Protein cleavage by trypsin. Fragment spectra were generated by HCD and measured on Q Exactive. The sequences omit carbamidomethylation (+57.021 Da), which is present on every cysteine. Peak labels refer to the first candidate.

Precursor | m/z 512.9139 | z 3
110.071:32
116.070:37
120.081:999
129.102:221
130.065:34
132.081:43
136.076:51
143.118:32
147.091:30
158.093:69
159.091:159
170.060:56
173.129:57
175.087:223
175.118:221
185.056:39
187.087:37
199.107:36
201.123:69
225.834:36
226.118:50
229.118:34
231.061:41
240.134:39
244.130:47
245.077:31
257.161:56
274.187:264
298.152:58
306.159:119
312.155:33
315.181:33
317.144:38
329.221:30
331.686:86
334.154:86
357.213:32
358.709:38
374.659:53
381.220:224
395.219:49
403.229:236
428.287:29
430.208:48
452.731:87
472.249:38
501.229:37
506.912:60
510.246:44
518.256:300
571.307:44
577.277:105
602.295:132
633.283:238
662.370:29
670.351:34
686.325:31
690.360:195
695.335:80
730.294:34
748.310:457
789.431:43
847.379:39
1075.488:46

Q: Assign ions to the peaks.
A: imm(F) (120.081); y1-NH3 (158.093); imm(W) (159.091); y1 (175.118); int. DI-CO (201.123); int. DI (229.118); int. DD (231.061); int. KD (244.130); int. N(+0.98)E (245.077); y2-NH3 (257.161); y2 (274.187); a2 (306.159); int. WK (315.181); y5^2 (317.144); b2 (334.154); int. KDI (357.213); y6^2 (374.659); b6^2 (395.219); y3 (403.229); int. WKD (430.208); b7^2 (452.731); y4-NH3 (501.229); parent-H2O^3 (506.912); b8^2 (510.246); y4 (518.256); b4 (577.277); y10^2 (602.295); y5 (633.283); a5 (662.370); y11-H2O^2 (686.325); b5 (690.360); y11^2 (695.335); y6-H2O (730.294); y6 (748.310); b6 (789.431); y7 (847.379); y9 (1075.488)

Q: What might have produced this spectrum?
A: FWKDIVDDN(+0.98)EVR
Conf.: secure
Close rivals: none found

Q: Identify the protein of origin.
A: AT-rich interactive domain-containing protein 2 (ARID2, Q68CP9), residues 236 to 247.

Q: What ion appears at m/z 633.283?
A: Identity of m/z 633.283: y5 - the last 5 residues (DNEVR), charge 1+.